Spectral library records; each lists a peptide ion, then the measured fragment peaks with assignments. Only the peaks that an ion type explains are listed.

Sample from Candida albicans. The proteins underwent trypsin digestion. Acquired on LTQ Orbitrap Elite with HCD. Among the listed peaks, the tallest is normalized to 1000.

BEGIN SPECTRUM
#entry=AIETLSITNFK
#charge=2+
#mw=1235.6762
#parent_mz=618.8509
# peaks
1) 102.056 113 "imm(E)"
2) 120.082 1000 "imm(F)"
3) 129.103 491 "y1-H2O"
4) 130.087 342 "y1-NH3"
5) 147.114 329 "y1"
6) 157.134 704 "a2"
7) 185.129 303 "b2"
8) 277.157 76 "y2-NH3"
9) 294.182 96 "y2"
10) 509.276 154 "y4"
11) 605.333 86 "y5-NH3"
12) 709.392 199 "y6"
13) 923.525 90 "y8"
14) 1052.570 91 "y9"
END SPECTRUM
Chance of being right: 99%